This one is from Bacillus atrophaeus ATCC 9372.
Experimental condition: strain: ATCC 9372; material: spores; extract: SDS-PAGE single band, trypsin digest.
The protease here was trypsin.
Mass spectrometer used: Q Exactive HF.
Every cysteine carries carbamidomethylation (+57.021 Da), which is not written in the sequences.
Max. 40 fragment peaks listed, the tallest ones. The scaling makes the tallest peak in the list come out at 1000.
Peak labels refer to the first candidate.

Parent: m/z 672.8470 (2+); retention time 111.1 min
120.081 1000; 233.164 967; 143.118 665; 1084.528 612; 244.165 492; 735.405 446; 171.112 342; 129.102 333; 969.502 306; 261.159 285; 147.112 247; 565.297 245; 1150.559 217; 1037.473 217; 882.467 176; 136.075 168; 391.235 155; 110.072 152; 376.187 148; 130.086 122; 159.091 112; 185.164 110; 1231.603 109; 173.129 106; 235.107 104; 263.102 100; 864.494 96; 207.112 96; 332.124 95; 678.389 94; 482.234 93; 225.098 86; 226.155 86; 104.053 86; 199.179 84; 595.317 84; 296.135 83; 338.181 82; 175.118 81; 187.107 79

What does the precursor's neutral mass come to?
Evaluating 2 × (m/z − 1.00728) gives 1343.679 Da.

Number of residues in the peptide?
It has 12 residues.

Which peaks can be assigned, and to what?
{"147.11": "y1+ +K", "244.17": "y2+ +P", "391.24": "y3+ +F", "565.30": "y5+ +SS", "735.41": "y7+ +GI", "882.47": "y8+ +F", "969.50": "y9+ +S", "1084.53": "y10+ +D", "1231.60": "y11+ +F", "261.16": "b2+ +LF", "376.19": "b3+ +D", "129.10": "y1-H2O+", "130.09": "y1-NH3+", "226.16": "y2-H2O+", "233.16": "a2+", "143.12": "GI-CO internal", "171.11": "GI internal", "207.11": "SF-CO internal", "235.11": "SF internal", "263.10": "FD internal", "120.08": "imm. F"}

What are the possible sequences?
* LFDSFGISSFPK	near certain